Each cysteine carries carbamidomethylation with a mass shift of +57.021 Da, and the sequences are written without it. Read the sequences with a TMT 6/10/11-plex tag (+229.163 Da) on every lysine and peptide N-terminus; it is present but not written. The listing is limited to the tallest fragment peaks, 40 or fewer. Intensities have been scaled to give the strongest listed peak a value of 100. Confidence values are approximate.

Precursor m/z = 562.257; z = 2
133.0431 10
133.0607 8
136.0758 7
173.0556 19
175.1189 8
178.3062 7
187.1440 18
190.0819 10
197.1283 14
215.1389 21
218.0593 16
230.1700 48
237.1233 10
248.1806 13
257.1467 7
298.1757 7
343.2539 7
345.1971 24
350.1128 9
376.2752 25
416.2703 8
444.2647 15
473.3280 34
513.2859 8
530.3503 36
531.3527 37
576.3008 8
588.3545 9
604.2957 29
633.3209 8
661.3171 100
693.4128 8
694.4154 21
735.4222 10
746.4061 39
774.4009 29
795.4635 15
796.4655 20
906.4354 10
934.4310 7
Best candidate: DVCGLCGN, 99%
PTMs: only the fixed ones; Molecular formula: C41[13C]4H75N12[15N]O16S2; Theoretical neutral mass: 1122.5001 Da; Explained intensity: 52%; Backbone bonds with an ion: 7 of 7; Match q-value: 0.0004; From protein: Mucin-2 (Fcgbp, E9Q9C6); Position in protein: 582-589; Taxon: Mus musculus; Measured neutral mass: 1122.499 Da; Cleavage: one end was not made by the enzyme
Interpreted peaks: [(133.0431, "imm C(cam)"), (133.0607, "y1"), (173.0556, "y2-NH3"), (190.0819, "y2"), (230.1700, "intact tag"), (345.1971, "b1"), (350.1128, "y3"), (416.2703, "a2"), (444.2647, "b2"), (576.3008, "a3"), (604.2957, "b3"), (633.3209, "a4"), (661.3171, "b4"), (746.4061, "a5"), (774.4009, "b5"), (906.4354, "a6"), (934.4310, "b6")]

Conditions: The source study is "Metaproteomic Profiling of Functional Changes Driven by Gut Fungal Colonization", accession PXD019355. Material from Mus musculus was analysed. Protease: trypsin. Peptides were fragmented with HCD and the spectra were recorded on Orbitrap Fusion Lumos.